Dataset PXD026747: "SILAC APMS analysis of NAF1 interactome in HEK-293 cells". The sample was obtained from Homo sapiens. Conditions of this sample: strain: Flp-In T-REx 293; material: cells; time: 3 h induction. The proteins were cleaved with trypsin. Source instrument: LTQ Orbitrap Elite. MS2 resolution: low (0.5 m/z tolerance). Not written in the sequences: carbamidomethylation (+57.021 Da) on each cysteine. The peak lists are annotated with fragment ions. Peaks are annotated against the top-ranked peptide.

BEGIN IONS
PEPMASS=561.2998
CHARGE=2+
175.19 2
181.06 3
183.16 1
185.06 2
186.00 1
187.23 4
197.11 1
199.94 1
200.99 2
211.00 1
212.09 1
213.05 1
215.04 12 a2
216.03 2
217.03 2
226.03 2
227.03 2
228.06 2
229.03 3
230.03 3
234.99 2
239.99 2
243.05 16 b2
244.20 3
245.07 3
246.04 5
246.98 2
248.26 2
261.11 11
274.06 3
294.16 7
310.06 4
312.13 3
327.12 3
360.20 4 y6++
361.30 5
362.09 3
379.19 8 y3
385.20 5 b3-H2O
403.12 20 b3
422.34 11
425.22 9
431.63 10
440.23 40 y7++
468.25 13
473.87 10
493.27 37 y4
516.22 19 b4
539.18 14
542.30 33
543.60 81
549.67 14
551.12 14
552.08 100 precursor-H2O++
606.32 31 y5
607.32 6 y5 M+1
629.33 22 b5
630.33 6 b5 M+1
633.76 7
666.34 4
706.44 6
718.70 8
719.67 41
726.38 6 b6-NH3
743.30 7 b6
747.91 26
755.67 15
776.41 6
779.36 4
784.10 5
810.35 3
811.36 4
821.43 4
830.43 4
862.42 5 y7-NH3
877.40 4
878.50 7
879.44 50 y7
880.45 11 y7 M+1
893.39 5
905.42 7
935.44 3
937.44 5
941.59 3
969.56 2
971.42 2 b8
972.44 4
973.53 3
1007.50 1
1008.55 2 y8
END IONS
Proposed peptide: LECLLNNNK[+4.0251]
How sure: very high, 99%
Elemental formula: C46H76[2H]4N14O16S | Calculated mass: 1120.5849 Da | Explained intensity: 46% | Bonds covered: 7 of 8 | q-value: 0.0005 | Source protein: DDB1- and CUL4-associated factor 7 (DCAF7, P61962) | Species: Homo sapiens | Observed mass: 1120.585 Da